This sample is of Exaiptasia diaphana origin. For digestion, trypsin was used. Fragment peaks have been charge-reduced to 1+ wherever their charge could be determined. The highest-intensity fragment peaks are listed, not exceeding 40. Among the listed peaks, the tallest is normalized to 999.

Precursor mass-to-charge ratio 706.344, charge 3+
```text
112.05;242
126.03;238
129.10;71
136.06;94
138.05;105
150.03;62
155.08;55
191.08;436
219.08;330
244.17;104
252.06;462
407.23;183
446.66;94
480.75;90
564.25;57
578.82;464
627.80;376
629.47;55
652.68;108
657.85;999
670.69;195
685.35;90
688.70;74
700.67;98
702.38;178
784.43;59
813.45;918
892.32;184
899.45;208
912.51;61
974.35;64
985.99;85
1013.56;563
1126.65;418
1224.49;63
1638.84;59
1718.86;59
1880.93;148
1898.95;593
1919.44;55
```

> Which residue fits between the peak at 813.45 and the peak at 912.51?
The residue mass of valine (V) is 99.07, which matches the gap of 99.06.

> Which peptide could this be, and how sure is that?
M[Oxidation]ATDDNNNVITVPNKETPK
Confidence: 99%

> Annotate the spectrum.
244.17 [y2]; 813.45 [y7]; 407.23 [y7++]; 912.51 [y8]; 1013.56 [y9]; 1126.65 [y10]; 784.43 [y14++]; 899.45 [y16++]; 1898.95 [y17]; 219.08 [b2]; 892.32 [b8]; 129.10 [y1-H2O]; 1880.93 [y17-H2O]; 155.08 [b2-CH4SO]; 974.35 [b9-NH3]; 191.08 [a2]; 700.67 [precursor-NH3+++]

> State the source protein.
Collagen alpha-3(VI) chain (A0A913YU04), residues 1418 to 1436.

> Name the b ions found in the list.
b2 and b8.

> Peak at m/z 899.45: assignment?
You are looking at y16++ at m/z 899.45, which corresponds to the last 16 residues (DDNNNVITVPNKETPK), charge 2+.